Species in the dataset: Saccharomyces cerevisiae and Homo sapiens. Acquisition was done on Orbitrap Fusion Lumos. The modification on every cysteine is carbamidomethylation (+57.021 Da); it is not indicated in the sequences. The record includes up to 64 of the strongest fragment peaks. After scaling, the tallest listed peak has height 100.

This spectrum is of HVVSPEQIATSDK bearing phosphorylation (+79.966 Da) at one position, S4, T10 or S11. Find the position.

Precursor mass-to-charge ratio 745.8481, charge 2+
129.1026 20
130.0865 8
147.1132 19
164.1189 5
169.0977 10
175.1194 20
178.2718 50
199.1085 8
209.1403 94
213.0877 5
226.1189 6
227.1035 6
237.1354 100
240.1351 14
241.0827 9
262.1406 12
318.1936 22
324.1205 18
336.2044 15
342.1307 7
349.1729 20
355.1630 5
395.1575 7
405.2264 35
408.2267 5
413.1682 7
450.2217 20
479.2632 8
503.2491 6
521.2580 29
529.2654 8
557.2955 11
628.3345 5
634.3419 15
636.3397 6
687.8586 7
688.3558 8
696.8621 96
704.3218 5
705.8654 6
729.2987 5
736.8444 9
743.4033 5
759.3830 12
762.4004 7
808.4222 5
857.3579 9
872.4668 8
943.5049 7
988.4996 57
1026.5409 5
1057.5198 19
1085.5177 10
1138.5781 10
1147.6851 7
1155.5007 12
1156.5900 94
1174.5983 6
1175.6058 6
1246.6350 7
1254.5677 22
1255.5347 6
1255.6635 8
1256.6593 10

The ion evidence from y4 at 450.2217, y5 at 521.2580 and y9 at 988.4996 matches a modified S4 and not a modification on T10. Placement on S4 fits y4 at 450.2217, y5 at 521.2580 and y9 at 988.4996; placement on S11 does not. The modification resides on S4; written in full, HVVS[Phospho]PEQIATSDK.

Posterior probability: 99%
Peaks accounted for:
147.1132 y1 +K
262.1406 y2 +D
349.1729 y3 +S
450.2217 y4 +T
521.2580 y5 +A
634.3419 y6 +I
762.4004 y7 +Q
988.4996 y9 +PE
1155.5007 y10 +S[Phospho]
1254.5677 y11 +V
237.1354 b2 +HV
336.2044 b3 +V
729.2987 b6 +S[Phospho]PE
857.3579 b7 +Q
129.1026 y1-18
130.0865 y1-17
503.2491 y5-18
1057.5198 y10-98
529.2654 y10-98(2+)
1156.5900 y11-98
1255.6635 y12-98
628.3345 y12-98(2+)
318.1936 b3-18
405.2264 b4-98
759.3830 b7-98
872.4668 b8-98
943.5049 b9-98
209.1403 a2
696.8621 parent-98(2+)
736.8444 parent-18(2+)
199.1085 int. PE-28
227.1035 int. PE
355.1630 int. PEQ
1256.6593 y12-98+i